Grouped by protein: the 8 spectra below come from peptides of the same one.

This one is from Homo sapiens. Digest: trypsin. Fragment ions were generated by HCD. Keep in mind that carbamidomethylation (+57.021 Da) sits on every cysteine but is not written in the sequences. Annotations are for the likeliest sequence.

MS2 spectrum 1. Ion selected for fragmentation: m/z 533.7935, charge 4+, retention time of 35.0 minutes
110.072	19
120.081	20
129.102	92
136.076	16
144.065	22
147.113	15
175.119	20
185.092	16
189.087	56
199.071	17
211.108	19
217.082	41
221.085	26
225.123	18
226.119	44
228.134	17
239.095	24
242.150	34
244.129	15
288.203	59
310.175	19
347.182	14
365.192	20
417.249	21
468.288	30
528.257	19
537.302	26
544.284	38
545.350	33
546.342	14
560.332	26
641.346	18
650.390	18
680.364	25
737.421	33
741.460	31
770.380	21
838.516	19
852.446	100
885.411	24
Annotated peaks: y1 +R at 175.119, y2 +L at 288.203, y3 +E at 417.249, y4 +K at 545.350, y6 +PV at 741.460, y7 +P at 838.516, y8++ +P at 468.288, y10++ +PS at 560.332, b2 +LN at 228.134, b3 +H at 365.192, b4 +Y at 528.257, b5 +L at 641.346, b6 +E at 770.380, b7 +D at 885.411, b2-NH3 at 211.108, b3-H2O at 347.182, PS internal at 185.092, DK internal at 244.129, immonium H at 110.072, immonium Y at 136.076
Candidate: LNHYLEDKPSPPPVKELR
P(correct): 99%

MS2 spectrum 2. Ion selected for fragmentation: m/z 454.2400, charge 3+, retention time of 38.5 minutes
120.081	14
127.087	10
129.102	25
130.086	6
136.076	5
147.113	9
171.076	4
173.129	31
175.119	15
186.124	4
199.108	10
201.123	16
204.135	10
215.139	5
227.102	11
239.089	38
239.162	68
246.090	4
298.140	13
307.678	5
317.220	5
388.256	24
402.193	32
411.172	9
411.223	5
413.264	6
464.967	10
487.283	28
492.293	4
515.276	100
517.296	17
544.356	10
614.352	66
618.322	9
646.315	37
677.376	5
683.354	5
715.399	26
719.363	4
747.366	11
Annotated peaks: y1 +K at 147.113, y2 +G at 204.135, y3 +L at 317.220, y4 +A at 388.256, y5 +E at 517.296, y6 +P at 614.352, y6++ at 307.678, y7 +T at 715.399, b3 +RMN at 402.193, b4 +L at 515.276, b5 +M at 646.315, b6 +T at 747.366, y1-H2O at 129.102, y1-NH3 at 130.086, y2-H2O at 186.124, a4 at 487.283, a5 at 618.322, TP internal at 199.108, PE internal at 227.102, MN internal at 246.090, PEA internal at 298.140, PEAL internal at 411.223
Candidate: RMNLMTPEALGK
P(correct): 99%

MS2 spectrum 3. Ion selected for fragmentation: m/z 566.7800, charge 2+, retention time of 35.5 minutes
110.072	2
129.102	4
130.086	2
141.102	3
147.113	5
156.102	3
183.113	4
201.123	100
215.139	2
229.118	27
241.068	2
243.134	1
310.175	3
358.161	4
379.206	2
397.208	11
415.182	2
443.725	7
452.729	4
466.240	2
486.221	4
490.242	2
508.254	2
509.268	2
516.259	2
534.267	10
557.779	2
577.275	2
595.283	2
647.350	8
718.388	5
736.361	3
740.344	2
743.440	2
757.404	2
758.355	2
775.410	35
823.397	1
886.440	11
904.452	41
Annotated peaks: y1 +K at 147.113, y2 +Y at 310.175, y3 +S at 397.208, y4 +H at 534.267, y5 +L at 647.350, y6 +A at 718.388, y7 +G at 775.410, y8 +Q[+0.9840] at 904.452, y8++ at 452.729, y9++ +I at 509.268, b2 +DI at 229.118, b3 +Q[+0.9840] at 358.161, b4 +G at 415.182, b5 +A at 486.221, b7 +LH at 736.361, b8 +S at 823.397, y1-H2O at 129.102, y1-NH3 at 130.086, y4-H2O at 516.259, y7-H2O at 757.404, y7-H2O++ at 379.206, y8-H2O at 886.440, y8-H2O++ at 443.725, a2 at 201.123, prec-H2O++ at 557.779, IQ[+0.9840]-CO internal at 215.139, IQ[+0.9840] internal at 243.134, immonium H at 110.072
Candidate: DIQ[+0.9840]GALHSYK
P(correct): 90%

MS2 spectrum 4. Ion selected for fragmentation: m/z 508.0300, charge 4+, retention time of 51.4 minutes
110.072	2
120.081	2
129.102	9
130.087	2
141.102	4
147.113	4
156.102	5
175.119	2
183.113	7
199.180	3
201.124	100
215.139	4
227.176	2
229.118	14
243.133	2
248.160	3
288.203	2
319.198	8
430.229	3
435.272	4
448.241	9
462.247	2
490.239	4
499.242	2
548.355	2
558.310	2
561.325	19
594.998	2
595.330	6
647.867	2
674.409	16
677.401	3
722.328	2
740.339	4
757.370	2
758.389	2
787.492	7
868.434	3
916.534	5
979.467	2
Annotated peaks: y1 +K at 147.113, y2 +T at 248.160, y3 +A at 319.198, y4 +E at 448.241, y5 +I at 561.325, y6 +I at 674.409, y7 +I at 787.492, y8 +E at 916.534, y11++ +SYK at 647.867, y15+++ at 558.310, b2 +DI at 229.118, y1-H2O at 129.102, y1-NH3 at 130.087, y4-H2O at 430.229, a2 at 201.124, II-CO internal at 199.180, EI-CO internal at 215.139, II internal at 227.176, EI internal at 243.133, immonium H at 110.072
Candidate: DIQGALHSYKEIIIEATK
P(correct): 99%

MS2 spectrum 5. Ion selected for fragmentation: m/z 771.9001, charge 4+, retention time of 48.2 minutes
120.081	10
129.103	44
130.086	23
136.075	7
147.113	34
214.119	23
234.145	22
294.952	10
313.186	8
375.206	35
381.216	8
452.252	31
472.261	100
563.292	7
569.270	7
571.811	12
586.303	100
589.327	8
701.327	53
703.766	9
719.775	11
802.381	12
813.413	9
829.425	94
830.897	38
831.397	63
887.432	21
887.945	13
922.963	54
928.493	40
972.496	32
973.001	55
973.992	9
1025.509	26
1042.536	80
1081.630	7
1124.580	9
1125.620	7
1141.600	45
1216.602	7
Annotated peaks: y1 +K at 147.113, y3 +PM at 375.206, y4 +P at 472.261, y5 +N at 586.303, y6 +D at 701.327, y7 +K at 829.425, y8 +V at 928.493, y9 +N at 1042.536, y10 +V at 1141.600, b9++ at 563.292, b13++ at 802.381, b14++ +G at 830.897, b15++ +L at 887.432, b16++ +A at 922.963, b17++ +V at 972.496, y1-H2O at 129.103, y1-NH3 at 130.086, y5-NH3 at 569.270, y9-NH3 at 1025.509, y10-NH3 at 1124.580, VN internal at 214.119, VVN internal at 313.186, immonium Y at 136.075, b14++ isotope at 831.397, b17++ isotope at 973.001
Candidate: RGMYRYNALYSLDGLAVVNVKDNPPMK
P(correct): 99%

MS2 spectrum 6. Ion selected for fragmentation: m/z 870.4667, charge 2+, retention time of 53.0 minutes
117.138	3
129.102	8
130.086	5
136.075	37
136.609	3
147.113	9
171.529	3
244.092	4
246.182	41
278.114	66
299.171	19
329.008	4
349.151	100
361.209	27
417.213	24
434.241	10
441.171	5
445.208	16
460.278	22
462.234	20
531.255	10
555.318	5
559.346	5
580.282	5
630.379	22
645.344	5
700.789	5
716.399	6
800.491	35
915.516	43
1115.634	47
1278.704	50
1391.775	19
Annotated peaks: y1 +K at 147.113, y2 +V at 246.182, y3 +N[+0.9840] at 361.209, y4 +V at 460.278, y5 +V at 559.346, y6 +A at 630.379, y8 +GL at 800.491, y9 +D at 915.516, y11 +SL at 1115.634, y12 +Y at 1278.704, y13 +L at 1391.775, b2 +YN at 278.114, b3 +A at 349.151, b4 +L at 462.234, y1-H2O at 129.102, y1-NH3 at 130.086, b4-NH3 at 445.208, a4 at 434.241, NAL internal at 299.171, immonium Y at 136.075
Candidate: YNALYSLDGLAVVN[+0.9840]VK
P(correct): 99%

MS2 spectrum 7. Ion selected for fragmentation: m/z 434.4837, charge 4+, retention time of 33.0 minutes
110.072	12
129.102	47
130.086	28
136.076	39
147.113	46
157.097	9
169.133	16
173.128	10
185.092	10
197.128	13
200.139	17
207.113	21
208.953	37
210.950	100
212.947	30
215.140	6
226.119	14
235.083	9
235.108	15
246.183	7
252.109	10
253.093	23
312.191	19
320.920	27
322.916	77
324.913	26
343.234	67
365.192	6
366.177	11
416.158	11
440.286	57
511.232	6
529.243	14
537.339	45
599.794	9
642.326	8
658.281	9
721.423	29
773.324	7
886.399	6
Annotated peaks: y1 +K at 147.113, y2 +V at 246.183, y3 +P at 343.234, y4 +P at 440.286, y5 +P at 537.339, y7 +PS at 721.423, b3 +LN[+0.9840]H at 366.177, b4 +Y at 529.243, b5 +L at 642.326, b7 +ED at 886.399, b10++ +KPS at 599.794, y1-H2O at 129.102, y1-NH3 at 130.086, b4-H2O at 511.232, PS-CO internal at 157.097, PV-CO internal at 169.133, PS internal at 185.092, PV internal at 197.128, N[+0.9840]H internal at 253.093, N[+0.9840]HY internal at 416.158, immonium H at 110.072, immonium Y at 136.076
Candidate: LN[+0.9840]HYLEDKPSPPPVK
P(correct): 99%

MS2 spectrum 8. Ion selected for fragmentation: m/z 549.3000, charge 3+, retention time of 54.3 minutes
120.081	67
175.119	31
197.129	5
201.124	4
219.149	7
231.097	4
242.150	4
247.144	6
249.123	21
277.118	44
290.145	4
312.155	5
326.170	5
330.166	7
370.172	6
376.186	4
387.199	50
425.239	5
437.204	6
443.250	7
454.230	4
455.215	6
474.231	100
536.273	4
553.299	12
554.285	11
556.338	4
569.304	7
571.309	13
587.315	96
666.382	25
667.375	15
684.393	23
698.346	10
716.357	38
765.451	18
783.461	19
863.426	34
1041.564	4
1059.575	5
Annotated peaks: y1 +R at 175.119, y2 +D at 290.145, y3 +P at 387.199, y4 +S at 474.231, y5 +L at 587.315, y6 +E at 716.357, y7 +F at 863.426, b2 +QL at 242.150, b5 +TEV at 571.309, b6 +L at 684.393, b7 +V at 783.461, b9 +FE at 1059.575, y3-NH3 at 370.172, y5-H2O at 569.304, y6-H2O at 698.346, b3-NH3 at 326.170, b4-H2O at 454.230, b4-NH3 at 455.215, b5-H2O at 553.299, b5-NH3 at 554.285, b6-H2O at 666.382, b7-H2O at 765.451, b9-H2O at 1041.564, LS internal at 201.124, VF-CO internal at 219.149, TE internal at 231.097, VF internal at 247.144, FE-CO internal at 249.123, FE internal at 277.118, TEV-H2O internal at 312.155, TEV internal at 330.166, VFE internal at 376.186, LTEV internal at 443.250, immonium F at 120.081
Candidate: QLTEVLVFELSPDR
P(correct): 99%

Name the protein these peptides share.
Exocyst complex component 8 (EXOC8, Q8IYI6).

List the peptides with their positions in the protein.
RGMYRYNALYSLDGLAVVNVKDNPPMK (222-248), YNALYSLDGLAVVNVK (227-242), LNHYLEDKPSPPPVK (363-377), LNHYLEDKPSPPPVKELR (363-380), QLTEVLVFELSPDR (389-402), DIQGALHSYK (550-559), DIQGALHSYKEIIIEATK (550-567), RMNLMTPEALGK (577-588).

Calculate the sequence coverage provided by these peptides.
The peptides include 89 of the 725 residues of the protein (12%).